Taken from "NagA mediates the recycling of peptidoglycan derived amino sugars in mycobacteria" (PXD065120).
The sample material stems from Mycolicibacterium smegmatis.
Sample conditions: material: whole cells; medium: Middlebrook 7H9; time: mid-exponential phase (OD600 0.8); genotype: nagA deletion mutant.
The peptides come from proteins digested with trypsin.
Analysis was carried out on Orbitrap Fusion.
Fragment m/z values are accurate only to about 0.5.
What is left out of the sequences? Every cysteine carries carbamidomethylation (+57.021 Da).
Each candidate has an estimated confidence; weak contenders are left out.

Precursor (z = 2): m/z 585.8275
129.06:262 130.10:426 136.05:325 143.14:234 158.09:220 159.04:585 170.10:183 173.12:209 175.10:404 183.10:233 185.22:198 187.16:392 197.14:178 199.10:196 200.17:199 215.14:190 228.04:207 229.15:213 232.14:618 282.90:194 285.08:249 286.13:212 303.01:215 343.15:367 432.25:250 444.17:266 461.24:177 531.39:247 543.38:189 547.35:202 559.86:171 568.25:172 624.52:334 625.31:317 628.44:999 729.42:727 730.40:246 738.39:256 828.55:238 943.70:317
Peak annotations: y1-NH3 (158.09), y1 (175.10), a3 (200.17), b3 (228.04), b4 (343.15), y4 (432.25), y5 (531.39), b6 (543.38), y6 (628.44), y7 (729.42), y7 M+1 (730.40), y8 (828.55), y9 (943.70)
What it could be:
* GGIDVTPVLGSR 99%
Modifications: none
Theoretical neutral mass: 1169.6404 Da
Error: +0.0 ppm
Explained intensity: 39%
Backbone bonds with an ion: 7 of 11
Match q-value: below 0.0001
Taxon: Mycolicibacterium smegmatis
Order taken from the database: G1-I3, L9-S11